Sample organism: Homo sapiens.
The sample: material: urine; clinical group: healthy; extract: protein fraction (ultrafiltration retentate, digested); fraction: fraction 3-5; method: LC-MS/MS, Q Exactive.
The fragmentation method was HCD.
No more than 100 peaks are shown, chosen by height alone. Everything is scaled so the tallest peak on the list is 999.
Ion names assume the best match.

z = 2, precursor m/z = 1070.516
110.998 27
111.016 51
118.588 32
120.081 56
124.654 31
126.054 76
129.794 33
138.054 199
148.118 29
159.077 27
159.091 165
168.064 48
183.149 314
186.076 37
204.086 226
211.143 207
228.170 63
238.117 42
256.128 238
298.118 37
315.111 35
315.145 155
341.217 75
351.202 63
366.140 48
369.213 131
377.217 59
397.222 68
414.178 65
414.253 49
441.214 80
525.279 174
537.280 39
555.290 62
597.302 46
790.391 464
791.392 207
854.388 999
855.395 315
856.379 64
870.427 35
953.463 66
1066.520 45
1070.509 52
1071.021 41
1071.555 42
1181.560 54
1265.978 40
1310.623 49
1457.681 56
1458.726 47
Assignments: 441.214 y3, 597.302 y5, 854.388 y7, 953.463 y8, 1066.520 y9, 1181.560 y10, 1310.623 y11, 1457.681 y12, 159.077 b2, 256.128 b3, 369.213 b4, 555.290 b5, 377.217 y3-CH4SO, 790.391 y7-CH4SO, 238.117 b3-H2O, 351.202 b4-H2O, 537.280 b5-H2O, 341.217 a4, 1070.509 prec 2+, 183.149 internal PI-CO, 211.143 internal PI, 315.111 internal PC(+57.02)G, 315.145 internal WQ, 397.222 internal PIW, 414.178 internal VPC(+57.02)G, 525.279 internal PIWQ, 120.081 F immonium, 159.091 W immonium, 791.392 y7-CH4SO isotope, 855.395 y7 isotope, 1071.021 prec 2+ isotope
Sequence: SAPIWQFEDLVPC(+57.02)GVFM(+15.99)K
Probability: 99%
Mods: carbamidomethylation on C13 and oxidation on M17; Calculated mass: 2139.0169 Da; Taxon: Homo sapiens; Measured neutral mass: 2139.017 Da